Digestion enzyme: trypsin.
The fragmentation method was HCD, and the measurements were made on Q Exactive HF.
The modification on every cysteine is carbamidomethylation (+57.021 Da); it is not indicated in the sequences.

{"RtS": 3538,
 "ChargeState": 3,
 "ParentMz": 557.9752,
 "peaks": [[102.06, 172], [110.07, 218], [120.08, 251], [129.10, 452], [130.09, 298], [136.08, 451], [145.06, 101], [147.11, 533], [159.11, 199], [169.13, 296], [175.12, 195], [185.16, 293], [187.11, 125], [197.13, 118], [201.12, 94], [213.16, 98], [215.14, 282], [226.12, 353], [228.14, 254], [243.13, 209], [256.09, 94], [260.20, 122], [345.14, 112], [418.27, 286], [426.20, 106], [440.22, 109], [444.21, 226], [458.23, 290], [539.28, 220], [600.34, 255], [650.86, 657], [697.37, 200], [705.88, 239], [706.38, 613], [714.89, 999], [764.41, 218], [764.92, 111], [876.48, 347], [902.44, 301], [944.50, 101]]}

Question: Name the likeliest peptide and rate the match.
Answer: GSVQTVRPLSNDTGIK, probability 90%

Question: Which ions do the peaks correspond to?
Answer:
m/z 147.11: y1
m/z 260.20: y2
m/z 159.11: y3^2
m/z 418.27: y4
m/z 944.50: y9
m/z 600.34: y11^2
m/z 650.86: y12^2
m/z 714.89: y13^2
m/z 145.06: b2
m/z 129.10: y1-H2O
m/z 130.09: y1-NH3
m/z 201.12: y4-NH3^2
m/z 706.38: y13-NH3^2
m/z 226.12: b3-H2O
m/z 187.11: int SV
m/z 228.14: int VQ